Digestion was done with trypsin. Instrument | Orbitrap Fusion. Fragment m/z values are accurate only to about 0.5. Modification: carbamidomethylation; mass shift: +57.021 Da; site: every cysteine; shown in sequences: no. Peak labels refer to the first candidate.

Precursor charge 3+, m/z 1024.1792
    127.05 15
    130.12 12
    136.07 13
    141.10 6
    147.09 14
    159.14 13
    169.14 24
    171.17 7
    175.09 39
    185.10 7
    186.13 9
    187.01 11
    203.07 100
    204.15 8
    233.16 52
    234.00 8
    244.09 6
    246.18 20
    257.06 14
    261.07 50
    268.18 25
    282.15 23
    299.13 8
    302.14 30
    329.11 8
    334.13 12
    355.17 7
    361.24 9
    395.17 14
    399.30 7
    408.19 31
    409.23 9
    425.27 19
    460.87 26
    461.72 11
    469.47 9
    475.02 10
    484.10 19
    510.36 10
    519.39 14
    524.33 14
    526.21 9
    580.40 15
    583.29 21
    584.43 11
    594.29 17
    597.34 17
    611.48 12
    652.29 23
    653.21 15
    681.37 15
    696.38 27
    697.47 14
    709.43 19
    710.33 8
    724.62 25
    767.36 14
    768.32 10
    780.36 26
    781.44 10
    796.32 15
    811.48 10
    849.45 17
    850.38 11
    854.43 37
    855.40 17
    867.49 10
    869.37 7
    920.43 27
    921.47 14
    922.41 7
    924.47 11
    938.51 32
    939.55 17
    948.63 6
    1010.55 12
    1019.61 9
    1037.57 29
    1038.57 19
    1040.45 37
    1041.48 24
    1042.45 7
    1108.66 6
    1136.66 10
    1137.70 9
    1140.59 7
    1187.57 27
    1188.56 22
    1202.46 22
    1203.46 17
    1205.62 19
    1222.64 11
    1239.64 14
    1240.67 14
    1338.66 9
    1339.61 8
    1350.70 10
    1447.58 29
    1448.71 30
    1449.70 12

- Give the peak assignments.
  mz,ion
147.09,y1 +K
246.18,y2 +V
361.24,y3 +D
524.33,y4 +Y
652.29,y5 +Q
767.36,y6 +D
854.43,y7 +S
1040.45,y8 +W
1187.57,y9 +F
594.29,y9²⁺
1350.70,y10 +Y
1447.58,y11 +P
203.07,b2 +AM
302.14,b3 +V
399.30,b4 +P
583.29,b6 +AL
696.38,b7 +L
1010.55,b10 +GQE
1239.64,b13 +ASA
1338.66,b14 +V
130.12,y1-NH3
185.10,b2-H2O
1222.64,b13-NH3
175.09,a2
1140.59,a12
136.07,Imm-Y
159.14,Imm-W
697.47,b7 M+1
855.40,y7 M+1
1041.48,y8 M+1
1188.56,y9 M+1
1339.61,b14 M+1
1448.71,y11 M+1

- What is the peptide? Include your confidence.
  AMVPALLGQEASAVVSVPYFWSDQYDVK - almost certain

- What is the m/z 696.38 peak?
  For m/z 696.38, the assignment is b7: the first 7 residues (AMVPALL), charge 1+.

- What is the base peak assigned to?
  The ion observed at m/z 203.07 is b2. It represents the first 2 residues (AM), charge 1+.

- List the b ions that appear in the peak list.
  b2, b3, b4, b6, b7, b10, b13 and b14.

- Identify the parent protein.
  FAD-dependent pyridine nucleotide-disulfide oxidoreductase (MSMEI_1381, I7G5J6), residues 304 to 331.